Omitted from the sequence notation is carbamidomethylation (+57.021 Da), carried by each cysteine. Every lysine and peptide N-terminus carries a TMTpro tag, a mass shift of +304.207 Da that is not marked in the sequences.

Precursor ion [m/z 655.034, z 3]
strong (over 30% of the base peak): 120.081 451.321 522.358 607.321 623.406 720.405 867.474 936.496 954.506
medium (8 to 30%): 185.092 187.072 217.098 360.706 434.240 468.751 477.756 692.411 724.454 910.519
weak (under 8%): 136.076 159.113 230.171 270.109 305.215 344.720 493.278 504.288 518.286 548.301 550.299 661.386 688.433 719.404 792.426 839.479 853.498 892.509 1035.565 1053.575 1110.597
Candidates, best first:
1. GMGGLFSVGETTAK | secure
Modified residues: only the fixed ones
Monoisotopic mass: 1962.0741 Da
Share of listed intensity explained: 82%
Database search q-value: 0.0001
Protein: Mitochondrial inner membrane m-AAA protease component AFG3L2 (Afg3l2, Q8JZQ2)
Precursor neutral mass: 1962.080 Da
Residues whose order the peaks leave open: G1-M2
Fragment assignments:
- b5+, 720.405
- y2+, 522.358
- y1+, 451.321
- b4+, 607.321
- b7-H2O+, 936.496
- y3+, 623.406
- immonium F, 120.081
- b6+, 867.474
- b7+, 954.506
- y4+, 724.454
- y6+, 910.519
- a5+, 692.411
- int(GE), 187.072
- b8-H2O+, 1035.565
- y6-H2O+, 892.509
- b9+, 1110.597
- b8+, 1053.575
- b2+, 493.278
- a6+, 839.479
- y5+, 853.498
- b3+, 550.299
- y13-H2O++, 792.426
- cleaved tag, 305.215

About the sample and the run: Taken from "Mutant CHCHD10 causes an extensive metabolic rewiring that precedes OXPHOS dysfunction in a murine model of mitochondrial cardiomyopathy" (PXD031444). Organism(s): Mus musculus. Sample details: material: heart. Protein digestion was performed with trypsin. The peptide ions were fragmented by HCD; the mass spectrometer was Orbitrap Fusion Lumos.